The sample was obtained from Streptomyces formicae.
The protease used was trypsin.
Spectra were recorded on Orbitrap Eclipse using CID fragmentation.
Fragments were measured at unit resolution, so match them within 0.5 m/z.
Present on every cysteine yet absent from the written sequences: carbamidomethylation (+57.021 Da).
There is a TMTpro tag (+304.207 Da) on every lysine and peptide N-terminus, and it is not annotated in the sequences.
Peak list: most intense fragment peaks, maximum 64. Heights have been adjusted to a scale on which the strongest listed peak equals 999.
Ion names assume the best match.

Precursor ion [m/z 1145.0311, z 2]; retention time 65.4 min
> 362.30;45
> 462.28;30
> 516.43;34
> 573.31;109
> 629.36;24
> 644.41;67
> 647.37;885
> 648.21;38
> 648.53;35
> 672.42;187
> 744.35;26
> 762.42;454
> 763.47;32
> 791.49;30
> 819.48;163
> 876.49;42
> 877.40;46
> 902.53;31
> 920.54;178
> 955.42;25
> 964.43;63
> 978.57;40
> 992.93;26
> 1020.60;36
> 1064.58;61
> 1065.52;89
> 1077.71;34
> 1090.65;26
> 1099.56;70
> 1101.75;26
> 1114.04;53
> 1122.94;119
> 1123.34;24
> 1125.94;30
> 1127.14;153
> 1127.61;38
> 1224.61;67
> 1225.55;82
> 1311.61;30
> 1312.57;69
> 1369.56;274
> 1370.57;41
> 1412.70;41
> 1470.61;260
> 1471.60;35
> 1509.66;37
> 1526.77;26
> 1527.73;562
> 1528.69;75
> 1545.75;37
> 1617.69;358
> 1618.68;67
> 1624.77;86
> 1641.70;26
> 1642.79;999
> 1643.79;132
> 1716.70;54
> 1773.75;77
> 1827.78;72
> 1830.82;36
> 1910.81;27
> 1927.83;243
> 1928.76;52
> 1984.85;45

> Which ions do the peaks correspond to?
y3 (462.28); y5 (647.37); y6 (762.42); y7 (877.40); y8 (978.57); y9 (1065.52); y10 (1225.55); y11 (1312.57); y12 (1369.56); y13 (1470.61); y14 (1617.69); y15 (1716.70); y16 (1773.75); y17 (1830.82); y18 (1927.83); y18^2 (964.43); b1 (362.30); b3 (516.43); b4 (573.31); b5 (672.42); b6 (819.48); b7 (920.54); b9 (1064.58); b10 (1224.61); b11 (1311.61); b12 (1412.70); b13 (1527.73); b14 (1642.79); b16 (1827.78); y5-H2O (629.36); y6-H2O (744.35); y18-H2O^2 (955.42); b7-H2O (902.53); b13-H2O (1509.66); b14-H2O (1624.77); a5 (644.41); a6 (791.49); y5+i (648.21); y6+i (763.47); y12+i (1370.57); y13+i (1471.60); b13+i (1528.69); y14+i (1618.68); b14+i (1643.79)

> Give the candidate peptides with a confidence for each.
GPGGVFTGSCSTDDGQTWR (prob. 0.99)

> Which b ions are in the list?
b1, b3, b4, b5, b6, b7, b9, b10, b11, b12, b13, b14 and b16.